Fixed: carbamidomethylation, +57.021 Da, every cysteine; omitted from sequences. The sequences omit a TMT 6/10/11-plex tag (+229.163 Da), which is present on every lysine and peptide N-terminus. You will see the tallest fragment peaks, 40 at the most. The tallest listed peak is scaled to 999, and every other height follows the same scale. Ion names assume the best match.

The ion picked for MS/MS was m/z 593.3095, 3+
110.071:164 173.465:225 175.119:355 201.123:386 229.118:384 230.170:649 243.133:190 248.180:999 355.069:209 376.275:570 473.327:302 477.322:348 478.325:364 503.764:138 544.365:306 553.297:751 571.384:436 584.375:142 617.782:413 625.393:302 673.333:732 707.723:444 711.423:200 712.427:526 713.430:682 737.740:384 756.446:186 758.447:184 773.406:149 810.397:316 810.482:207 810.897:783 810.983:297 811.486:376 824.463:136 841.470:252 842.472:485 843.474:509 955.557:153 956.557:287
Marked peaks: 376.28 = y1, 473.33 = y2, 544.37 = y3, 503.76 = y7++, 553.30 = y8++, 673.33 = b4, 230.17 = cleaved tag
Ranked matches:
1. AQEDVPMPDAPK and a sodium ion in place of a proton (+21.982 Da), position not fixed by the fragments, probability 40%

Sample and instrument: The sample was prepared from Thermochaetoides thermophila. Experimental condition: strain: CGMCC 3.17990; material: mycelium; medium: CCM medium; time: 3 days growth; temperature: 30, 50 and 55 °C mixed in one TMT set; fraction: 6. The proteins had been digested by trypsin. Acquisition details: instrument Q Exactive Plus, fragmentation HCD.